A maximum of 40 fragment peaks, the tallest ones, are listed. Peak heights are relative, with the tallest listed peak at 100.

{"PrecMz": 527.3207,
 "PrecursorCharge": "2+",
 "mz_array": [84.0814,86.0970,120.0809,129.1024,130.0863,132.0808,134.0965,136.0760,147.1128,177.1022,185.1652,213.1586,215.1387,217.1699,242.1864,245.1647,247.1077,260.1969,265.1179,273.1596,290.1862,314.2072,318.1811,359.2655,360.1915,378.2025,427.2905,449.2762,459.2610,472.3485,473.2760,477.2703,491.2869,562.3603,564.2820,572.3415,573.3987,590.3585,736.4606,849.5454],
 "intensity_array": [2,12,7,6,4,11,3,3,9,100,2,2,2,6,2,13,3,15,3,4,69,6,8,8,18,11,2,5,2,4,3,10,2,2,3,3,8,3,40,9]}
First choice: [Carbamidomethyl]-FLYTLVLK (probable, 85%)
Modified residues: carbamidomethylation on the N-terminus
Molecular formula: C53H84N10O12
Bonds covered: 7 of 7
Protein match: 60S ribosomal protein L38 (BJF96_g6212, A0A2J8DC25)
Position in protein: 43-50
Precursor neutral mass: 1052.627 Da
Annotated peaks: 84.08 (imm K-NH3), 86.10 (imm L/I), 120.08 (imm F), 129.10 (y1-H2O), 130.09 (y1-NH3), 136.08 (imm Y), 147.11 (y1), 177.10 (a1), 185.17 (internal-LV-CO), 213.16 (internal-LV), 215.14 (internal-TL), 242.19 (y2-H2O), 247.11 (internal-YT-H2O), 260.20 (y2), 265.12 (internal-YT), 290.19 (a2), 314.21 (internal-TLV), 318.18 (b2), 359.27 (y3), 360.19 (internal-LYT-H2O), 378.20 (internal-LYT), 427.29 (internal-TLVL), 472.35 (y4), 477.27 (internal-YTLV), 491.29 (internal-LYTL), 564.28 (b4-H2O), 573.40 (y5), 736.46 (y6), 849.55 (y7)

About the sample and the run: The sample under study is from Verticillium dahliae JR2. Sample conditions: strain: JR2; material: mycelium; medium: simulated xylem medium; time: 2 days; extract: GFP pull-down eluate. The digest was prepared with trypsin. The mass spectrometer was Q Exactive HF. Charge deconvolution was applied to those fragments whose charge was readable.